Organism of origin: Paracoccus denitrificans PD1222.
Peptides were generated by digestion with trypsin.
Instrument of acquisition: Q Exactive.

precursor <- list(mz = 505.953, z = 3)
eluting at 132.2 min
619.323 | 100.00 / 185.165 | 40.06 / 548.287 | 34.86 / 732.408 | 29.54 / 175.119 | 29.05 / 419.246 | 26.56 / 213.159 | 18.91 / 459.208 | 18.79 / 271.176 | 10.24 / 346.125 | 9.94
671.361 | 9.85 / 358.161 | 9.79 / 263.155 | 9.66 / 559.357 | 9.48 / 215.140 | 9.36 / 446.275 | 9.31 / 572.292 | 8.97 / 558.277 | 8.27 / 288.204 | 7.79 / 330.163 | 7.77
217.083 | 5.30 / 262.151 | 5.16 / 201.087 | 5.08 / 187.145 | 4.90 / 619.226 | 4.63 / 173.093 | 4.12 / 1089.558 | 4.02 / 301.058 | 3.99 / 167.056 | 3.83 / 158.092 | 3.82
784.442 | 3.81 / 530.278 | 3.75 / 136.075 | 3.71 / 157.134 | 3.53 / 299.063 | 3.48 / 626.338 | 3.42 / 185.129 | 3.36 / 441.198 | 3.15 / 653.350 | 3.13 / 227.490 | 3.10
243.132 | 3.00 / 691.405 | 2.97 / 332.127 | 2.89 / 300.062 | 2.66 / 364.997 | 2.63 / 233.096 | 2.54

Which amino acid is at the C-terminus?
Arginine, R.

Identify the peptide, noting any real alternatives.
* LVLTDELIAEMLR 99%

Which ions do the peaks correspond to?
175.119 (y1 +R), 288.204 (y2 +L), 419.246 (y3 +M), 548.287 (y4 +E), 619.323 (y5 +A), 732.408 (y6 +I), 1089.558 (y9 +DEL), 213.159 (b2 +LV), 671.361 (b6), 784.442 (b7 +L), 158.092 (y1-NH3), 271.176 (y2-NH3), 530.278 (y4-H2O), 653.350 (b6-H2O), 185.165 (a2), 157.134 (int(IA-CO)), 173.093 (int(AE-CO)), 185.129 (int(IA)), 187.145 (int(LT-CO)), 201.087 (int(AE)), 215.140 (int(LT)), 217.083 (int(TD)), 243.132 (int(EL)), 332.127 (int(AEM)), 346.125 (int(TDE)), 358.161 (int(DEL)), 459.208 (int(LTDE))

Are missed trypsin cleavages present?
Missed sites: 0.

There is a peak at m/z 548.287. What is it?
At m/z 548.287 the ion is y4, which denotes the last 4 residues (EMLR), charge 1+.

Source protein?
Ribosome maturation factor RimP (rimP, A1B584), residues 161 to 173.